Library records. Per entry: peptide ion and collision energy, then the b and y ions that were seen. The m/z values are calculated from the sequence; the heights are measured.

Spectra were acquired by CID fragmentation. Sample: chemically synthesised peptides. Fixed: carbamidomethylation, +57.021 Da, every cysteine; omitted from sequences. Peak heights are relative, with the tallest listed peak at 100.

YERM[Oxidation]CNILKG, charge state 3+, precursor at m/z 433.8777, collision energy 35
204.134	15	y_2
225.111	2	b_3++
293.113	19	b_2
298.628	4	b_4++
317.218	44	y_3
352.692	2	y_6++
378.644	8	b_5++
426.209	1	y_7++
449.214	3	b_3
492.207	29	b_7++
504.260	100	y_8++
544.345	11	y_5
548.749	10	b_8++
568.781	25	y_9++
596.250	2	b_4
612.797	3	b_9++
704.376	2	y_6
756.280	2	b_5
870.323	3	b_6
983.407	2	b_7

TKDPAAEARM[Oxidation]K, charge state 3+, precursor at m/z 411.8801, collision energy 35
147.113	2	y_1
173.092	2	b_3++
225.628	1	y_3++
230.150	9	b_2
257.137	2	b_5++
261.147	10	y_4++
294.148	2	y_2
325.668	1	y_5++
345.177	15	b_3
357.177	4	b_7++
361.187	4	y_6++
392.695	6	b_8++
445.232	80	y_8++
450.249	2	y_3
470.746	17	b_9++
502.745	100	y_9++
513.267	2	b_5
521.286	5	y_4
544.264	5	b_10++
566.793	37	y_10++
584.304	1	b_6
650.329	2	y_5
713.346	2	b_7
721.366	2	y_6

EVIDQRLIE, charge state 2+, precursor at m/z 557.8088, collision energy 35
229.118	24	b_2
261.145	28	y_2
329.698	1	y_5++
342.202	10	b_3
371.198	3	b_6++
374.229	7	y_3
387.211	4	y_6++
427.740	43	b_7++
443.753	38	y_7++
457.229	9	b_4
484.282	100	b_8++
493.287	4	y_8++
530.330	31	y_4
585.288	3	b_5
658.388	21	y_5
741.389	8	b_6
773.415	61	y_6
854.473	46	b_7
886.499	49	y_7
967.557	45	b_8

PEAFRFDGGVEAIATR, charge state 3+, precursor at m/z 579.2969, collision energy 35
175.119	1	y_1
227.103	7	b_2
276.167	3	y_2
298.140	3	b_3
301.158	1	b_5++
330.687	1	y_6++
347.204	14	y_3
432.206	9	b_7++
460.288	19	y_4
489.227	10	b_9++
531.325	23	y_5
538.762	7	b_10++
568.291	3	y_11++
601.309	3	b_5
603.283	9	b_11++
638.801	15	b_12++
646.341	5	y_12++
660.367	29	y_6
695.344	4	b_13++
719.875	9	y_13++
730.862	3	b_14++
748.378	2	b_6
755.394	100	y_14++
759.436	2	y_7
781.386	2	b_15++
816.457	2	y_8
819.915	44	y_15++
863.405	3	b_7
873.479	8	y_9
920.426	1	b_8
977.448	8	b_9
1076.516	5	b_10
1276.596	1	b_12

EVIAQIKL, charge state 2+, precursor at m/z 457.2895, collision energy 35
132.102	13	y_1
229.118	16	b_2
260.197	100	y_2
286.692	3	y_5++
342.202	9	b_3
343.234	46	y_6++
373.281	60	y_3
391.742	30	b_7++
413.239	6	b_4
501.340	46	y_4
541.298	3	b_5
572.377	76	y_5
654.382	16	b_6
685.461	46	y_6
782.477	26	b_7

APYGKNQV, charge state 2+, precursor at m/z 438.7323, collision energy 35
169.097	20	b_2
246.145	1	y_2
332.160	19	b_3
354.687	54	y_6++
360.188	6	y_3
380.193	22	b_7++
389.182	8	b_4
403.214	100	y_7++
488.283	2	y_4
517.277	5	b_5
545.304	32	y_5
631.320	3	b_6
708.367	61	y_6
759.378	10	b_7
805.420	3	y_7

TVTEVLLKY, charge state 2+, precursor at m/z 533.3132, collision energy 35
182.081	47	y_1
201.123	18	b_2
302.171	2	b_3
310.176	18	y_2
423.260	10	y_3
431.214	3	b_4
433.255	11	y_7++
442.776	93	b_8++
635.413	5	y_5
643.366	14	b_6
756.450	62	b_7
764.455	5	y_6
865.503	58	y_7
884.545	100	b_8

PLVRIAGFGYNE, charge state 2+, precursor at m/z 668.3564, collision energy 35
211.144	3	b_2
262.103	5	y_2
310.213	11	b_3
425.167	2	y_3
427.766	4	b_8++
456.277	7	b_9++
466.314	10	b_4
482.188	10	y_4
537.808	11	b_10++
563.288	6	y_10++
579.398	33	b_5
594.830	20	b_11++
619.830	10	y_11++
629.257	11	y_5
650.435	100	b_6
686.278	10	y_6
707.456	9	b_7
757.315	4	y_7
854.525	25	b_8
870.399	3	y_8
911.546	5	b_9
1026.500	2	y_9
1074.609	16	b_10
1125.569	3	y_10
1188.652	2	b_11

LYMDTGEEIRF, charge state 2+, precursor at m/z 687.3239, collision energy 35
277.155	8	b_2
322.187	5	y_2
347.182	2	y_5++
408.195	6	b_3
426.217	4	y_7++
435.271	5	y_3
523.222	35	b_4
549.250	9	y_9++
564.314	6	y_4
604.784	100	b_10++
624.270	9	b_5
630.782	5	y_10++
693.357	1	y_5
750.378	4	y_6
810.334	2	b_7
851.426	5	y_7
939.376	5	b_8
966.453	5	y_8
1052.460	2	b_9
1097.493	5	y_9
1208.562	4	b_10

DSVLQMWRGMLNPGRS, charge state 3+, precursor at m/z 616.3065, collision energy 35
203.066	2	b_2
208.616	2	y_4++
265.638	2	y_5++
302.135	12	b_3
322.180	3	y_6++
387.700	3	y_7++
415.219	13	b_4
416.225	41	y_4
494.261	26	y_9++
508.753	23	b_8++
530.268	44	y_5
537.263	11	b_9++
543.277	11	b_5
587.301	52	y_10++
602.784	30	b_10++
643.352	30	y_6
652.821	34	y_11++
659.326	39	b_11++
674.318	9	b_6
716.347	83	b_12++
764.874	8	b_13++
773.393	100	y_13++
774.393	15	y_7
793.384	1	b_14++
822.927	21	y_14++
831.414	26	y_8
860.397	7	b_7
871.435	10	b_15++
1016.498	3	b_8
1073.520	3	b_9
1204.560	6	b_10
1317.644	2	b_11